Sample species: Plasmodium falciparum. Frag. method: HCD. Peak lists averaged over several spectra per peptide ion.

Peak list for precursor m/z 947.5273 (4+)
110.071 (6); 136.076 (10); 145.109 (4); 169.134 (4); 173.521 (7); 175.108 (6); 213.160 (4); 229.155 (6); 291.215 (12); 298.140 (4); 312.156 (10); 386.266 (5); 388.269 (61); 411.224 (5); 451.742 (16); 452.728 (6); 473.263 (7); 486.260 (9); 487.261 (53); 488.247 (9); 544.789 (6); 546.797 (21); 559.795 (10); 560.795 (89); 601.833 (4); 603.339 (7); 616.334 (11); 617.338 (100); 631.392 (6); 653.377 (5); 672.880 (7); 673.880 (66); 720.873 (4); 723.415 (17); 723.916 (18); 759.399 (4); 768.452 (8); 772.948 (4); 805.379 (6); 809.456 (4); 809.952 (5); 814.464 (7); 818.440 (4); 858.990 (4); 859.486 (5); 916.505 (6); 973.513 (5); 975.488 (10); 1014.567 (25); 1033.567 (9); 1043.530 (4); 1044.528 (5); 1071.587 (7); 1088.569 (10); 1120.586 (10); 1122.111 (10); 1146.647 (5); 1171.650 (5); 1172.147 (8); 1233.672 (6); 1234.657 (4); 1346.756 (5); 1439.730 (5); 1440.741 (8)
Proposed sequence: (itraq4)-K(itraq4)NC(cam)PNAFIIVVTNPVDVMVQLLHQHSGVPK(itraq4) 99%
Modifications: an iTRAQ 4-plex tag on the N-terminus, an iTRAQ 4-plex tag on K1, carbamidomethylation on C3 and an iTRAQ 4-plex tag on K30
Chemical formula: C162[13C]9H280N45[15N]3O44S2
Theoretical neutral mass: 3786.0802 Da
Share of listed intensity explained: 74%
Bond coverage: 18 of 29
Peak assignments: 291.22 -> y1, 388.27 -> y2, 631.39 -> y5, 768.45 -> y6, 1033.57 -> y8, 1146.65 -> y9, 809.46 -> y13^2+, 858.99 -> y14^2+, 916.51 -> y15^2+, 1014.57 -> y17^2+, 1071.59 -> y18^2+, 1122.11 -> y19^2+, 1171.65 -> y20^2+, 451.74 -> b5^2+, 973.51 -> b6, 487.26 -> b6^2+, 1120.59 -> b7, 560.80 -> b7^2+, 1233.67 -> b8, 617.34 -> b8^2+, 1346.76 -> b9, 673.88 -> b9^2+, 723.42 -> b10^2+, 772.95 -> b11^2+, 213.16 -> int IV, 312.16 -> int PVD, 411.22 -> int PVDV, 110.07 -> immonium H, 145.11 -> cleaved tag, 723.92 -> b10^2+ isotope, 809.95 -> y13^2+ isotope, 859.49 -> y14^2+ isotope, 1172.15 -> y20^2+ isotope, 1234.66 -> b8 isotope